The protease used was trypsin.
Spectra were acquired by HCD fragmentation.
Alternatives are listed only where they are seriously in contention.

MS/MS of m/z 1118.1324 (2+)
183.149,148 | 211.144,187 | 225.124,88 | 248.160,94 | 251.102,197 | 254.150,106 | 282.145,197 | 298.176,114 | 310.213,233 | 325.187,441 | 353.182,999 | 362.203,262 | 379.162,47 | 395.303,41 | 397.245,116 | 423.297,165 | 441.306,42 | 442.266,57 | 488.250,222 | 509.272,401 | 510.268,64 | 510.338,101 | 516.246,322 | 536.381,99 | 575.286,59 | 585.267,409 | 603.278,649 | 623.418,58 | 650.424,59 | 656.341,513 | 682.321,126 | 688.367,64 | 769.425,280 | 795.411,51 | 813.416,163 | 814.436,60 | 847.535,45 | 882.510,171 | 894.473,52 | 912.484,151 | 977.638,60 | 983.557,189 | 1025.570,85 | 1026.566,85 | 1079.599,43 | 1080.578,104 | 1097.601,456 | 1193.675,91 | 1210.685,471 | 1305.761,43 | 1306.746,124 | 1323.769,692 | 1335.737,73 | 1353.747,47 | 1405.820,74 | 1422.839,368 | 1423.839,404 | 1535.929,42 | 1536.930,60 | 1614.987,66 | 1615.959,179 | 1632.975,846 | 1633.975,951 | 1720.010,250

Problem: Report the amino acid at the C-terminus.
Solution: Lysine (K)

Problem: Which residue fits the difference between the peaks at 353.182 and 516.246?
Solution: The spacing comes out at 163.064. That corresponds to tyrosine (Y), residue mass 163.063.

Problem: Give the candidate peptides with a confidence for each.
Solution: (-17.03)-QLGAYSPIVLLNTLLFFNTK - 0.90

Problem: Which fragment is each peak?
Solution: 248.160: y(2) | 362.203: y(3) | 509.272: y(4) | 656.341: y(5) | 769.425: y(6) | 882.510: y(7) | 983.557: y(8) | 1097.601: y(9) | 1210.685: y(10) | 1323.769: y(11) | 1422.839: y(12) | 1535.929: y(13) | 1632.975: y(14) | 1720.010: y(15) | 225.124: b(2) | 282.145: b(3) | 353.182: b(4) | 516.246: b(5) | 603.278: b(6) | 813.416: b(8) | 912.484: b(9) | 1025.570: b(10) | 1353.747: b(13) | 1079.599: y(9)-H2O | 1080.578: y(9)-NH3 | 1305.761: y(11)-H2O | 1306.746: y(11)-NH3 | 1405.820: y(12)-NH3 | 1615.959: y(14)-NH3 | 585.267: b(6)-H2O | 682.321: b(7)-H2O | 795.411: b(8)-H2O | 894.473: b(9)-H2O | 1335.737: b(13)-H2O | 254.150: a(3) | 325.187: a(4) | 488.250: a(5) | 575.286: a(6) | 183.149: internal PI-CO | 211.144: internal PI | 251.102: internal YS | 298.176: internal SPI | 310.213: internal PIV | 379.162: internal GAYS | 397.245: internal SPIV | 423.297: internal PIVL | 442.266: internal LLNT | 536.381: internal PIVLL | 650.424: internal PIVLLN | 1026.566: b(10) iso1 | 1423.839: y(12) iso1 | 1536.930: y(13) iso1 | 1633.975: y(14) iso1

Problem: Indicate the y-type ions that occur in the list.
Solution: y2, y3, y4, y5, y6, y7, y8, y9, y10, y11, y12, y13, y14 and y15.

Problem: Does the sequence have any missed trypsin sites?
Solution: No.

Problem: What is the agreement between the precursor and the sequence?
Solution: With a calculated m/z of 1118.1248, the error comes to +6.8 ppm.